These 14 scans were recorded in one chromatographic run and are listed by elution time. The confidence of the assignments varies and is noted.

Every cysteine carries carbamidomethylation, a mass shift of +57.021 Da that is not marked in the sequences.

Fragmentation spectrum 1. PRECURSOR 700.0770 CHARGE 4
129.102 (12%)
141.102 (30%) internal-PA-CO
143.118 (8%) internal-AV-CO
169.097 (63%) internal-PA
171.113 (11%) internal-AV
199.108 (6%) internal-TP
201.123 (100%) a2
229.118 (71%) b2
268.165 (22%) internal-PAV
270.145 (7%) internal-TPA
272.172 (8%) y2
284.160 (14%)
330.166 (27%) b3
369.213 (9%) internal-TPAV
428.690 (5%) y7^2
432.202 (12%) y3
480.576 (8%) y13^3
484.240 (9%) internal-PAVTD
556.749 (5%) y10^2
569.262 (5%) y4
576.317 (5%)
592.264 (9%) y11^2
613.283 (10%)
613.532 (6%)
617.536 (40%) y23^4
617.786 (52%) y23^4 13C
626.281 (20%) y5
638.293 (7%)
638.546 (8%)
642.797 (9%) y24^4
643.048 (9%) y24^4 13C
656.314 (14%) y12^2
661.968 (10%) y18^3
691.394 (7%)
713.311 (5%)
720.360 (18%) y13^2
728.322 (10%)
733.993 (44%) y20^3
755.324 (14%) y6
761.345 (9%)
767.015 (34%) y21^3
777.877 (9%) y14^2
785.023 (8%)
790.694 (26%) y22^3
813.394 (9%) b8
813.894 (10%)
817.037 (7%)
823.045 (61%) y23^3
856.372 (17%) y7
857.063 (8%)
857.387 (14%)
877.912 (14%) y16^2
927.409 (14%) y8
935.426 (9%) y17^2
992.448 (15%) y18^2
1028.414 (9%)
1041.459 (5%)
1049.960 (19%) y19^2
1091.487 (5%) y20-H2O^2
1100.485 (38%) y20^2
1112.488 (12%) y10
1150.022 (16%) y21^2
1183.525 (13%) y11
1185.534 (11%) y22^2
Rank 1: DLTPAVTDNDEADKKAGQATEGHCPR isolated at M+1, probability 99%
Elemental formula: C113H182N36O45S
Theoretical neutral mass: 2795.2780 Da
Protein match: Selenocysteine-specific elongation factor (EEFSEC, P57772)
Location: 383-408
Protein's organism: Homo sapiens

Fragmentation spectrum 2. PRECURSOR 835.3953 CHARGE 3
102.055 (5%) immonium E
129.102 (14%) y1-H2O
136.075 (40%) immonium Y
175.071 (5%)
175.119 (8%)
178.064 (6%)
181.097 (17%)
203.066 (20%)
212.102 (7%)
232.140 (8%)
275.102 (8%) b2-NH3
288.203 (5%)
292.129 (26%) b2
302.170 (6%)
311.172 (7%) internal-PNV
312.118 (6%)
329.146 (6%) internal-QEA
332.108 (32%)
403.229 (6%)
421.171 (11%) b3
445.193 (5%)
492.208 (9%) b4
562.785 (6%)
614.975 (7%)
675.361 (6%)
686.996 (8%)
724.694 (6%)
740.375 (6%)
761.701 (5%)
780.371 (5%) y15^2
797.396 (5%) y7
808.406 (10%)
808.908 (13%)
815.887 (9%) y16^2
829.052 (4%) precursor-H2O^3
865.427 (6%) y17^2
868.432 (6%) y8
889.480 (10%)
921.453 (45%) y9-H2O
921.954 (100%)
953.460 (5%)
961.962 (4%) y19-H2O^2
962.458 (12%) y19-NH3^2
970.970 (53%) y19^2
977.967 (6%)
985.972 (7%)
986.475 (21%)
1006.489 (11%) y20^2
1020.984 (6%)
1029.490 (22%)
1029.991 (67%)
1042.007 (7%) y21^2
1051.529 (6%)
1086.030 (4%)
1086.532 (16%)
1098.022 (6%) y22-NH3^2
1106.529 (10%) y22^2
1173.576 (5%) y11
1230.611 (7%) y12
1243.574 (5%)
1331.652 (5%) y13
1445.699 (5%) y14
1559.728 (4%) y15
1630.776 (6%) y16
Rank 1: YQEAAPNVANNTGPHAASCFGAKK isolated at M+1, probability 99%
Elemental formula: C107H163N33O35S
Theoretical neutral mass: 2502.1710 Da
Protein match: Catenin delta-1 (CTNND1, O60716)
Location: 600-623
Protein's organism: Homo sapiens

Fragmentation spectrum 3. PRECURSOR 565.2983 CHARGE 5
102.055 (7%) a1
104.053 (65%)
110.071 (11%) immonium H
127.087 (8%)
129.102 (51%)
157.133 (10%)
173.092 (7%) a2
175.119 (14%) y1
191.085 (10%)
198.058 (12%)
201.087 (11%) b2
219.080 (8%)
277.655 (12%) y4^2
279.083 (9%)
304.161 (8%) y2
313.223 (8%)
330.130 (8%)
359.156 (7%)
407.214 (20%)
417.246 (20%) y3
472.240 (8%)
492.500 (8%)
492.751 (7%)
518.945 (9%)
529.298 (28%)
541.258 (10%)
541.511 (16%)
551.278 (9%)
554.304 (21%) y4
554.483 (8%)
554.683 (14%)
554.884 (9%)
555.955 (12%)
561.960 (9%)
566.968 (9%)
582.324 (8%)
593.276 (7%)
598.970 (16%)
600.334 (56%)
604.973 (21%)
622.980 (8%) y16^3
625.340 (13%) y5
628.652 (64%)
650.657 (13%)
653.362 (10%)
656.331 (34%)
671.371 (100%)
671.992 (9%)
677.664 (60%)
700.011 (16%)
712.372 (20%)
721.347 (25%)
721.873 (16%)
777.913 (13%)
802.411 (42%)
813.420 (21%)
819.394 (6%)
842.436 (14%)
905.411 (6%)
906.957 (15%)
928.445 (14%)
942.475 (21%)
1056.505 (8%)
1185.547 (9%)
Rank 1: EASVPLGTVVVPGDSDLELCRAHIER isolated at M+3, probability 65%

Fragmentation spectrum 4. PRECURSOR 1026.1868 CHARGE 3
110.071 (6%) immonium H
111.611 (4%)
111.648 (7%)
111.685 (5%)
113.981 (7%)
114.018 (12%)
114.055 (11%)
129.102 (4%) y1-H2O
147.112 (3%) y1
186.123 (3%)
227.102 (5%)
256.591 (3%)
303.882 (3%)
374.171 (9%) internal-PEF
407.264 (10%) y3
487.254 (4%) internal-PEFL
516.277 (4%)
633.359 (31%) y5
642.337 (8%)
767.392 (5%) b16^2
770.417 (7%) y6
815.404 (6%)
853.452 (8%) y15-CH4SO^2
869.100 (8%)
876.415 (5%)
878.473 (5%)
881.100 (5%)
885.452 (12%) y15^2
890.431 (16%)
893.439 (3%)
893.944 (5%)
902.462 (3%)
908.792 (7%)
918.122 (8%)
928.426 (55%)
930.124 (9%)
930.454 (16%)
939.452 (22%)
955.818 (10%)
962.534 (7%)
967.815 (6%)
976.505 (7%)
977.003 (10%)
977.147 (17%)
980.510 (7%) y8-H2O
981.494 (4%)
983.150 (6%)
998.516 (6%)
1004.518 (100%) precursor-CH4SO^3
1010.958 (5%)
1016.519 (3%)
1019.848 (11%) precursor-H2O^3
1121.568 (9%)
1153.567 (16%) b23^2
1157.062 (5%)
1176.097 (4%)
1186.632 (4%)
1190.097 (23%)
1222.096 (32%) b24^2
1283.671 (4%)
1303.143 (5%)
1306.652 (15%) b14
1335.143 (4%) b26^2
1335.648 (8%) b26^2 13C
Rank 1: GASQAGAPQGRVPEARPNSM[+15.9949]VVEHPEFLK isolated at M+1, probability 85%
Elemental formula: C132H211N41O42S
Theoretical neutral mass: 3074.5356 Da
Protein match: Gelsolin (GSN, P06396)
Location: 33-61
Protein's organism: Homo sapiens

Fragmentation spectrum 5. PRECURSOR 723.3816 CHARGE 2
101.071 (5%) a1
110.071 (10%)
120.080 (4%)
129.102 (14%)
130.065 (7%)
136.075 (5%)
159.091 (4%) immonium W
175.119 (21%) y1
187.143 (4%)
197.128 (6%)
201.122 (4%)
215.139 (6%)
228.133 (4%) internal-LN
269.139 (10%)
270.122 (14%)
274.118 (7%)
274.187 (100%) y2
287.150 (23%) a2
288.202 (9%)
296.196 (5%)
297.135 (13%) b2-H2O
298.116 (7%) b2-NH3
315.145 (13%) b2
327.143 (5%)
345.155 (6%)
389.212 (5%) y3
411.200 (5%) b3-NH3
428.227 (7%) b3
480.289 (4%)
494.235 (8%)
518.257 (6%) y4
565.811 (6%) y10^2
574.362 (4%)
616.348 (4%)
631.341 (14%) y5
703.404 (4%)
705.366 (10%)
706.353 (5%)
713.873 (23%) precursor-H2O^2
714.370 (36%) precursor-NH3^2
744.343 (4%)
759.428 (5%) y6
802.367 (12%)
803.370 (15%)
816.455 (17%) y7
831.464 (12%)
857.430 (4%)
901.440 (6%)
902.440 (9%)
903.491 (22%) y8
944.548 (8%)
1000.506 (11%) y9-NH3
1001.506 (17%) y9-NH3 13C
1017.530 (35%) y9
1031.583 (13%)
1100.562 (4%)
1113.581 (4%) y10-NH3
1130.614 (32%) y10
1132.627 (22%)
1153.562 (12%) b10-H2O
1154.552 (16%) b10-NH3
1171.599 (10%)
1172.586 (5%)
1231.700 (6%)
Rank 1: QWLNSGKIEDVR isolated at M+1, probability 99%
Elemental formula: C63H101N19O20
Theoretical neutral mass: 1443.7470 Da
Protein match: Protein phosphatase 1 regulatory subunit 12B (PPP1R12B, O60237)
Location: 201-212
Protein's organism: Homo sapiens

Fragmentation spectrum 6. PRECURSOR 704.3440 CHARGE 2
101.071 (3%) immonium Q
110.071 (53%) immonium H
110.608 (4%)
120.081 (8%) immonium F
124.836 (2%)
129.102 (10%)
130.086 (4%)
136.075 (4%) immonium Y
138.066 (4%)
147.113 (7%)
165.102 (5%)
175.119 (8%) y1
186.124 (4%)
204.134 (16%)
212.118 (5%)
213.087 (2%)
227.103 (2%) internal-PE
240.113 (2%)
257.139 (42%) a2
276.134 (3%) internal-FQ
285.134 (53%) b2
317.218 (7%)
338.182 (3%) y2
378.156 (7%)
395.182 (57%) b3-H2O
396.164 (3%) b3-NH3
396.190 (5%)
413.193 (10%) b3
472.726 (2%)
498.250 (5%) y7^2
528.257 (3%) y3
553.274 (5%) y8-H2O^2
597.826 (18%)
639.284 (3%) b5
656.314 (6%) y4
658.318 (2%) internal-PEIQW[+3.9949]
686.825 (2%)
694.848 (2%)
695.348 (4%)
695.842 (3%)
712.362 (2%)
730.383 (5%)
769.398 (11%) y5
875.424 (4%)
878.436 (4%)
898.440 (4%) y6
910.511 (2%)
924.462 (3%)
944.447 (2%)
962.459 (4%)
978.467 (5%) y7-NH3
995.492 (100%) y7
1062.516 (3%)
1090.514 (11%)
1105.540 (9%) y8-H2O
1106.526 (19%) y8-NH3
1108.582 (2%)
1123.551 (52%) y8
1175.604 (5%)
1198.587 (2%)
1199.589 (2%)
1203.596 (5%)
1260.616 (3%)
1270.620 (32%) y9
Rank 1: HFQPEIQW[+3.9949]YR, probability 90%
Elemental formula: C66H90N18O17
Theoretical neutral mass: 1406.6731 Da
Protein match: Myomesin-1 (MYOM1, P52179)
Location: 436-445
Protein's organism: Homo sapiens

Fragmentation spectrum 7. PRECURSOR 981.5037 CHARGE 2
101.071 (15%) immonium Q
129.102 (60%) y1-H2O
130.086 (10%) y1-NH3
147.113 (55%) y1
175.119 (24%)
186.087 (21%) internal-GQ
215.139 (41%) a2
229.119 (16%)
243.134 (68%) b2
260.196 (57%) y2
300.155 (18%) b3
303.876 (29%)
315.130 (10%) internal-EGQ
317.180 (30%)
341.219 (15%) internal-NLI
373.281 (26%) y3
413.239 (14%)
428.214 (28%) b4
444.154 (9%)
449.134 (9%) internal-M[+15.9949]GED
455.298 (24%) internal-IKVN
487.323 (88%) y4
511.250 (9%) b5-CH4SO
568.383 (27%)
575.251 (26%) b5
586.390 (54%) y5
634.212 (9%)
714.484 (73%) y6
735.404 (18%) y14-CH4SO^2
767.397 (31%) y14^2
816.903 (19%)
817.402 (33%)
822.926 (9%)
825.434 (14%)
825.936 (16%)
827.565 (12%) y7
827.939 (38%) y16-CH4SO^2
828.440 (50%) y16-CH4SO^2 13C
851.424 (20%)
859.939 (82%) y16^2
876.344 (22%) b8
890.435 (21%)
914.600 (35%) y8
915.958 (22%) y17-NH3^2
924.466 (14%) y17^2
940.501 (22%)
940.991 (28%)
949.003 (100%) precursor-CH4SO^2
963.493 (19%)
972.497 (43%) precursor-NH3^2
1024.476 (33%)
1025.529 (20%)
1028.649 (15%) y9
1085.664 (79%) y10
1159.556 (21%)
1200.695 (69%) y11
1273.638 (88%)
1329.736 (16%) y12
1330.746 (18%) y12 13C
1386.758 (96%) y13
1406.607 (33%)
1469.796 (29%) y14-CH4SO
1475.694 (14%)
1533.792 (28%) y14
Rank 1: LEGQM[+15.9949]GEDGNSIKVNLIK isolated at M+1, probability 99%
Elemental formula: C82H141N23O30S
Theoretical neutral mass: 1959.9935 Da
Protein match: Neural cell adhesion molecule 1 (NCAM1, P13591)
Location: 617-634
Protein's organism: Homo sapiens

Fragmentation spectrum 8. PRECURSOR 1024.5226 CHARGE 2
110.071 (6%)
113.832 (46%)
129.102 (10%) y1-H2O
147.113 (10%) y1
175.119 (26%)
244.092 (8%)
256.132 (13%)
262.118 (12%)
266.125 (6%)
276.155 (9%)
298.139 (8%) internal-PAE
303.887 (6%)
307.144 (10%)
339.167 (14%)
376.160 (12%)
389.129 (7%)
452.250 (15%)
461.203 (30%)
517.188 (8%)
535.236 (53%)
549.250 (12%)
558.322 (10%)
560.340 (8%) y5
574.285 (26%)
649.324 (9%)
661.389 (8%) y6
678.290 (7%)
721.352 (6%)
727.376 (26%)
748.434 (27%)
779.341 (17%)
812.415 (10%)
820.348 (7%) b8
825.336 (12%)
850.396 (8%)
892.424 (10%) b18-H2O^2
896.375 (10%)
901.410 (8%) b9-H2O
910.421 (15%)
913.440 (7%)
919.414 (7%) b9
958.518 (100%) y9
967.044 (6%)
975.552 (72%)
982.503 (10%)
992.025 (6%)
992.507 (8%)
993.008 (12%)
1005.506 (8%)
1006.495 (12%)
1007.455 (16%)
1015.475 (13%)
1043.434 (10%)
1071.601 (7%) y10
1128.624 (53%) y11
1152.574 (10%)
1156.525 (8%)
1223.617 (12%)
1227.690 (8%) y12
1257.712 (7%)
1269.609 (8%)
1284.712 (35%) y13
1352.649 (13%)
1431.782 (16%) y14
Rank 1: VSGENEFGVGIPAETKEGVK isolated at M+1, probability 90%
Elemental formula: C89H143N23O32
Theoretical neutral mass: 2046.0269 Da
Protein match: Titin (TTN, Q8WZ42)
Location: 27278-27297
Protein's organism: Homo sapiens

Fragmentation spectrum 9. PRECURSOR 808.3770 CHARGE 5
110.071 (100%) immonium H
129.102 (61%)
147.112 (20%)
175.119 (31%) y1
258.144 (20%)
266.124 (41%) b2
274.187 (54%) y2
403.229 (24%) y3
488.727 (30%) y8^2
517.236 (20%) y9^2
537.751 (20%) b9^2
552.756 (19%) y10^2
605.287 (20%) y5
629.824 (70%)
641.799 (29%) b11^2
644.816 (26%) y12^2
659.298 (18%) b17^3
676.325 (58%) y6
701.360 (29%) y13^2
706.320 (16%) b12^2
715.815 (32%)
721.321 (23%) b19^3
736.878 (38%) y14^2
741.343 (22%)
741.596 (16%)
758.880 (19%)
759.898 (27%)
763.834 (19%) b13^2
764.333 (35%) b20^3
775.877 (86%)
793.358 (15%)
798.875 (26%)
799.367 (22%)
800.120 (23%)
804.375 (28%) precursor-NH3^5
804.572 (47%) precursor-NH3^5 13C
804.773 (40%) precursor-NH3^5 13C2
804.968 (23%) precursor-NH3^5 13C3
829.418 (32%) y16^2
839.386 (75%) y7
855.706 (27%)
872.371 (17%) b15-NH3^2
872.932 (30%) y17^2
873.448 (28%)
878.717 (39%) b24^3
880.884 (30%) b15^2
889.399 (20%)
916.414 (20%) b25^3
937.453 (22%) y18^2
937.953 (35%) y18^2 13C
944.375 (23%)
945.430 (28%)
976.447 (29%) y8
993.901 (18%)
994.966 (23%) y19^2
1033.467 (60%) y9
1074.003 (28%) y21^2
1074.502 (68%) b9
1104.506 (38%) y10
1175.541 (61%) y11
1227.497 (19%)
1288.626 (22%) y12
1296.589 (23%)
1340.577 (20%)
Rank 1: HQEHKGEIDAHEDSFKSADESGQALLAAGHYASDEVR isolated at M+3, probability 99%
Elemental formula: C170H256N52O63
Theoretical neutral mass: 4033.8427 Da
Protein match: Spectrin alpha chain, non-erythrocytic 1 (SPTAN1, Q13813)
Location: 403-439
Protein's organism: Homo sapiens

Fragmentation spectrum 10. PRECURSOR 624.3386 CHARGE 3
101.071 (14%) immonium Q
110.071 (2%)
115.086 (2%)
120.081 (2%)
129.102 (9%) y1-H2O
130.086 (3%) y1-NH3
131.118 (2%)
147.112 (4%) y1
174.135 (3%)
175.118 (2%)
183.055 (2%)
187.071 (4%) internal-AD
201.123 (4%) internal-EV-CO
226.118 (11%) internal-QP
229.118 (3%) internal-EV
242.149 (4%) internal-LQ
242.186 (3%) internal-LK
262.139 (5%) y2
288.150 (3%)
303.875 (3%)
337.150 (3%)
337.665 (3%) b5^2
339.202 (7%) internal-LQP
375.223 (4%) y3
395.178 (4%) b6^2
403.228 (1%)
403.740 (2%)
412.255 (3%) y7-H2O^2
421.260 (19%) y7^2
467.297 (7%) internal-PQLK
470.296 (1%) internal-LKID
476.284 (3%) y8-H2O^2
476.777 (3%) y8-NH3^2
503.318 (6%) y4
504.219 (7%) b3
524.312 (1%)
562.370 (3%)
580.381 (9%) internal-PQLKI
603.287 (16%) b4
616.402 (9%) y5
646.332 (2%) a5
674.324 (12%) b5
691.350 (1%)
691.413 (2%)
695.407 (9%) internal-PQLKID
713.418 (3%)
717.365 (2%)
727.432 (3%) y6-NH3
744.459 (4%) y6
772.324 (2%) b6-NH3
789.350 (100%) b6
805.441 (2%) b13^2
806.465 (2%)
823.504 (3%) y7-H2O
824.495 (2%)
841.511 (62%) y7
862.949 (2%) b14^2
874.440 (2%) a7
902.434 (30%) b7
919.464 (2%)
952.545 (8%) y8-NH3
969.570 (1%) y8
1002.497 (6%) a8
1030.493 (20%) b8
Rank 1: RW[+31.9898]EVADLQPQLKIDK, probability 85%
Elemental formula: C83H135N23O26
Theoretical neutral mass: 1869.9949 Da
Protein match: Cytochrome b-c1 complex subunit 2, mitochondrial (UQCRC2, P22695)
Location: 148-162
Protein's organism: Homo sapiens

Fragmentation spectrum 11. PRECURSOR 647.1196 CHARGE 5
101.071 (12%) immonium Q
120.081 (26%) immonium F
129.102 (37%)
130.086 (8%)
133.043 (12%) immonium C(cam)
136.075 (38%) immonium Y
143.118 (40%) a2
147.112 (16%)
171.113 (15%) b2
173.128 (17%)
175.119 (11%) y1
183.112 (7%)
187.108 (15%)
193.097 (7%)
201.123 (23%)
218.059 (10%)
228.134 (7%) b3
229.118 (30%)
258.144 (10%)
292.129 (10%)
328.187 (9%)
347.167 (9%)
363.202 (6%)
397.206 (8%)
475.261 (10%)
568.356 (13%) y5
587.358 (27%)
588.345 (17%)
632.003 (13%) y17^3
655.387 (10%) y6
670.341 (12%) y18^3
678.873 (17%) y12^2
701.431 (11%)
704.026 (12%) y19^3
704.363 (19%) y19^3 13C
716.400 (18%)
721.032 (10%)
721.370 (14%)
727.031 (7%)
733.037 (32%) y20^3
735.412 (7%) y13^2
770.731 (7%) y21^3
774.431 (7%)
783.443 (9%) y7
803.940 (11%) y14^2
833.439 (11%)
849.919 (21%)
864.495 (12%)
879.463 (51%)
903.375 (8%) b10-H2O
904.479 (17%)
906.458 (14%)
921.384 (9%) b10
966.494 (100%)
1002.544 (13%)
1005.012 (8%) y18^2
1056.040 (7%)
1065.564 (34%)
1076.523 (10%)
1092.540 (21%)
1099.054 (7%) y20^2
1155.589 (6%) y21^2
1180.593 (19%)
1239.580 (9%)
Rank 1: GIGYGQGAGCLSTDTGEHLGLQFQQSPKPAR isolated at M+1, probability 90%
Elemental formula: C138H216N42O46S
Theoretical neutral mass: 3229.5575 Da
Protein match: Cysteine and glycine-rich protein 3 (CSRP3, P50461)
Location: 70-100
Protein's organism: Homo sapiens

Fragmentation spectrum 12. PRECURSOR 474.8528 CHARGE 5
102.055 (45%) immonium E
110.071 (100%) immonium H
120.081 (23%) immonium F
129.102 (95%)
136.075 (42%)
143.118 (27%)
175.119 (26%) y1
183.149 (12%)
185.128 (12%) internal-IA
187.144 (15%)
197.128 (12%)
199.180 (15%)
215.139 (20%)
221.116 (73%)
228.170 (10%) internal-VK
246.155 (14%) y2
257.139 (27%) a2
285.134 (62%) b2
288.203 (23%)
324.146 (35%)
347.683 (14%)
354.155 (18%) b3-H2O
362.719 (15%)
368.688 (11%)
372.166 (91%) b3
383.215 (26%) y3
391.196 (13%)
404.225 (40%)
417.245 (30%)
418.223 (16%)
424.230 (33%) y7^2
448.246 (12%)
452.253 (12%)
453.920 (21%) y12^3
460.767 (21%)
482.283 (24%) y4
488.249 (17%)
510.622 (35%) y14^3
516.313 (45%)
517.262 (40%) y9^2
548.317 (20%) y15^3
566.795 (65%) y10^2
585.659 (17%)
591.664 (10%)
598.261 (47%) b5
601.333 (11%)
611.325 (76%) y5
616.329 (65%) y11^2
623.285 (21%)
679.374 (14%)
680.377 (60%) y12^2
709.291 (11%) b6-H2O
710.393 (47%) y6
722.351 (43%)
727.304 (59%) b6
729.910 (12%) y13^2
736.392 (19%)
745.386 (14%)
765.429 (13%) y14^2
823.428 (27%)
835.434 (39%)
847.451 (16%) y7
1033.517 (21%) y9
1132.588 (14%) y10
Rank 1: HFSPEEIAVKVVGEHVEVHAR isolated at M+1, probability 99%
Elemental formula: C106H165N31O31
Theoretical neutral mass: 2368.2288 Da
Protein match: Heat shock protein beta-6 (HSPB6, O14558)
Location: 82-102
Protein's organism: Homo sapiens

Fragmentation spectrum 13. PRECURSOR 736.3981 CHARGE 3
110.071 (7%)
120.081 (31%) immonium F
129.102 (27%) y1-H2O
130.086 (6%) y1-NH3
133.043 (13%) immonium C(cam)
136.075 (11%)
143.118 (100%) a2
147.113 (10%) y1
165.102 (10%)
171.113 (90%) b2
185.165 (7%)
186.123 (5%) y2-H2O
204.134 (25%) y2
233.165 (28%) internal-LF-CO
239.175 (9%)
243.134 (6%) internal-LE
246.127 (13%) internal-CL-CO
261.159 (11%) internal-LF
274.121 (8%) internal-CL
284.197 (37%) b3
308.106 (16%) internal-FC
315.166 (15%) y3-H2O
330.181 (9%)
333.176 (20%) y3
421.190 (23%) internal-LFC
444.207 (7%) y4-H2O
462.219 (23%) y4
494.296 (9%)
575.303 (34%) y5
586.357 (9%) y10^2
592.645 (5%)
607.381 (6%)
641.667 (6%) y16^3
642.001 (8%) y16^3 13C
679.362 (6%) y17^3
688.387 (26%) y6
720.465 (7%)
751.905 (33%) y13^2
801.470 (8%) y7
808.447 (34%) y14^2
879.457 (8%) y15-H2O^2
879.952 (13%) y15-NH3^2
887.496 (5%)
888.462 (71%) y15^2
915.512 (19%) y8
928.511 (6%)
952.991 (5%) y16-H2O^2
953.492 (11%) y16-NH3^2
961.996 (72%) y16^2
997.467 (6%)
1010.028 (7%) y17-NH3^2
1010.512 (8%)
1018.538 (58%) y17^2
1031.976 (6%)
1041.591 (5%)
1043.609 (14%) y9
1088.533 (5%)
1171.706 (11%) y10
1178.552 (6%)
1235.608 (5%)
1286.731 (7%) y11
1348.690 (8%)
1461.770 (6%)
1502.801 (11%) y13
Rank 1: AVLFCLSEDKKNIILEEGK isolated at M+1, probability 99%
Elemental formula: C98H164N24O31S
Theoretical neutral mass: 2205.1715 Da
Protein match: Cofilin-1 (CFL1, P23528)
Location: 35-53
Protein's organism: Homo sapiens

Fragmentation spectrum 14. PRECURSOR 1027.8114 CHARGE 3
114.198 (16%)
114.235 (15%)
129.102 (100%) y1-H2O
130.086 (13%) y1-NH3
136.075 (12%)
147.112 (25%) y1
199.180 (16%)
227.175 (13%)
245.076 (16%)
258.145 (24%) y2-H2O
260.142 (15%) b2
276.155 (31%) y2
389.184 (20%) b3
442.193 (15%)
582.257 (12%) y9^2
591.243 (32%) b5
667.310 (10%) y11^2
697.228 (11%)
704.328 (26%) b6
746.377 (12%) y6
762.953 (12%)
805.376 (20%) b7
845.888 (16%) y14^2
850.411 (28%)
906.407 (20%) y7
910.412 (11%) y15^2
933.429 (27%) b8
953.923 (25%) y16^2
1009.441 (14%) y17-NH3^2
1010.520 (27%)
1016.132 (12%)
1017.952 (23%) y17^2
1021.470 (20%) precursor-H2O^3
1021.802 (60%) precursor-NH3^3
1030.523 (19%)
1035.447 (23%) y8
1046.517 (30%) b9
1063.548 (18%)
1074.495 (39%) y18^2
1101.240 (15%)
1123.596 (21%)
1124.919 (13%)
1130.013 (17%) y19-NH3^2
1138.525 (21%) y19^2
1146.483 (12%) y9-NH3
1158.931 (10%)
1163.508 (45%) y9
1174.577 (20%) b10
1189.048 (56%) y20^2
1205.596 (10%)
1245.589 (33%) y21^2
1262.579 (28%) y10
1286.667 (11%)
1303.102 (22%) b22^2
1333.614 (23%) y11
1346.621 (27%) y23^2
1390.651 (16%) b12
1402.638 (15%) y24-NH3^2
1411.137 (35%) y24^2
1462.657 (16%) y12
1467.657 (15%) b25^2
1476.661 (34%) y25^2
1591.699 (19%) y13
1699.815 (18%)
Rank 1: KMESDLTQLQSEVEEAVQECRNAEEK isolated at M+1, probability 99%
Elemental formula: C124H206N36O51S2
Theoretical neutral mass: 3079.4074 Da
Protein match: Myosin-6 (MYH6, P13533)
Location: 1731-1756
Protein's organism: Homo sapiens

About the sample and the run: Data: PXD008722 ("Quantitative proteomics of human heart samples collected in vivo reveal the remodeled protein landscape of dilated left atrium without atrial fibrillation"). Taxon: Homo sapiens. Recorded for this sample: material: right atrium biopsy; clinical group: mitral valve regurgitation; fraction: 12. Cleavage enzyme: trypsin. MS/MS on Q Exactive, fragmentation by HCD.